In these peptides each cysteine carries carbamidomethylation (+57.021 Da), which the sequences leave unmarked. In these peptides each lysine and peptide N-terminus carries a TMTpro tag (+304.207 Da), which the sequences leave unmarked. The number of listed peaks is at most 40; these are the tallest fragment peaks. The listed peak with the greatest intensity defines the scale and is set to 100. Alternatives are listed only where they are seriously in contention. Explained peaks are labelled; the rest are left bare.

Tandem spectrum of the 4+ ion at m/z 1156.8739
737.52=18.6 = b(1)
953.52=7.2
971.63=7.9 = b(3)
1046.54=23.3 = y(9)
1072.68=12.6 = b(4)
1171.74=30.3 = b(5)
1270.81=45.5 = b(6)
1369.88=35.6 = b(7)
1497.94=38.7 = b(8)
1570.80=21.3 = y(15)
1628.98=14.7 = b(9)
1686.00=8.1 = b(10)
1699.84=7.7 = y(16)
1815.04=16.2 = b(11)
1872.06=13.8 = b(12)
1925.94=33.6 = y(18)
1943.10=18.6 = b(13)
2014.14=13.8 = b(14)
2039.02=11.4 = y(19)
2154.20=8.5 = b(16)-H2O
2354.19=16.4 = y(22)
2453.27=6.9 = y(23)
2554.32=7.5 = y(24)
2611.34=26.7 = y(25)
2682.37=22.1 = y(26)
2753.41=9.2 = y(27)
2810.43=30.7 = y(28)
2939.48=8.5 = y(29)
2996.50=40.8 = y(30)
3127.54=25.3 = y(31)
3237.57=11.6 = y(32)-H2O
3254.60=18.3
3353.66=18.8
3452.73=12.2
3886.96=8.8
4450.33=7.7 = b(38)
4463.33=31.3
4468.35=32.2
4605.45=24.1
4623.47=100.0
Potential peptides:
1. KPHTVVVQMGEGAAGTVTTLLPEEPAGALDLTGMRPESR (0.99)
Modifications: only the fixed ones; Calculated monoisotopic mass: 4623.4650 Da; Mass error: +0.3 ppm; Bonds covered: 22 of 38; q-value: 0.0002; Protein match: Protein bassoon (Bsn, O88778); Organism: Rattus norvegicus; Neutral mass: 4623.466 Da; Order taken from the database: P2-H3, T18-L20, P22-E23, P25-D30, L31-S38

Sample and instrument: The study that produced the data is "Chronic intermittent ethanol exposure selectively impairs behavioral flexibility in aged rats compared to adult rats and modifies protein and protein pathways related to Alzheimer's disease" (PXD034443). Source species: Rattus norvegicus. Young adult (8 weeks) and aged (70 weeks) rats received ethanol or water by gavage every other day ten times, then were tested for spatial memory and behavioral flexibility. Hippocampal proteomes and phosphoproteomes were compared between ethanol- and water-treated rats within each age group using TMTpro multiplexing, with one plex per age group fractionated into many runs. Sample conditions: material: hippocampus; time: young adult (8 weeks old at start); tmt mix: ethanol gavage and water gavage rats; fraction: 6. Protease used: trypsin. The instrument in this experiment was Q Exactive HF.